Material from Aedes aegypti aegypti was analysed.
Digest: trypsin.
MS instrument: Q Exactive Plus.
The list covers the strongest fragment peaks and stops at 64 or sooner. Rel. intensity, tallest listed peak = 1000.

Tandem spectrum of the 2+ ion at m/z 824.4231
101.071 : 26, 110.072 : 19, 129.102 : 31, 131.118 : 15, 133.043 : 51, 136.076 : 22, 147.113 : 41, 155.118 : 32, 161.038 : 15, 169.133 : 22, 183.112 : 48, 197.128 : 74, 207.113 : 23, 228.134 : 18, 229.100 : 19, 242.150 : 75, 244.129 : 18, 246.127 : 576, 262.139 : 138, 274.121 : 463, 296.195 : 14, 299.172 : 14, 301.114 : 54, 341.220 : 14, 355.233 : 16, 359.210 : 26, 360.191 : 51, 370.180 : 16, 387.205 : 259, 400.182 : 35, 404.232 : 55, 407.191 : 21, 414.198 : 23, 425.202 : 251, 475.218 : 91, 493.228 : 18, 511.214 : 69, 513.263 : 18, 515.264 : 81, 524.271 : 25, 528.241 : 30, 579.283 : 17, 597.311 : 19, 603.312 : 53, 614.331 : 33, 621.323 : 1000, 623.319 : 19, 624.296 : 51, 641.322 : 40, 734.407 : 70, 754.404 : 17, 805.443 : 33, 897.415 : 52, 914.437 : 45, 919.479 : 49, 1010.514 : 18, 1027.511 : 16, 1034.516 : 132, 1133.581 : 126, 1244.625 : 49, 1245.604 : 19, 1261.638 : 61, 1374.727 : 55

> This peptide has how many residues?
It contains 14 residues.

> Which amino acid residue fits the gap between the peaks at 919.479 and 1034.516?
Spacing 115.037 -> aspartate (D), residue mass 115.027.

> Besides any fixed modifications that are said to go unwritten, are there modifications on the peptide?
Yes, list carbamidomethylation on C1.

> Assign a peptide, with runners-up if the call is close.
C(cam)LLQVDNAIPVYDK
Estimated probability: 0.99

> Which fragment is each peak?
101.071 -> Q immonium, 129.102 -> y1-18, 133.043 -> a1, 136.076 -> Y immonium, 147.113 -> y1, 169.133 -> internal-PV-28, 197.128 -> internal-PV, 228.134 -> internal-QV, 242.150 -> internal-LQ, 244.129 -> y2-18, 246.127 -> a2, 262.139 -> y2, 274.121 -> b2, 299.172 -> internal-NAI, 301.114 -> internal-DNA, 341.220 -> internal-LQV, 355.233 -> internal-LLQ, 359.210 -> a3, 360.191 -> internal-PVY, 387.205 -> b3, 400.182 -> internal-VDNA, 407.191 -> y3-18, 414.198 -> internal-DNAI, 425.202 -> y3, 475.218 -> internal-PVYD, 515.264 -> b4, 524.271 -> y4, 597.311 -> b5-17, 603.312 -> y5-18, 614.331 -> b5, 621.323 -> y5, 734.407 -> y6, 805.443 -> y7, 897.415 -> b8-17, 914.437 -> b8, 919.479 -> y8, 1034.516 -> y9, 1133.581 -> y10, 1261.638 -> y11, 1374.727 -> y12

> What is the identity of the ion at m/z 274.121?
The ion b2 accounts for m/z 274.121: the first 2 residues (CL), charge 1+.

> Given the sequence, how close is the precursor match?
Theoretical m/z = 824.4242, thus error = -1.3 ppm.

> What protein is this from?
AAEL010872-PA (AaeL_AAEL010872, Q16RQ6), residues 92 to 105 (other genes whose proteins hold it: 1).

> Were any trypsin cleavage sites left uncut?
Missed sites: 0.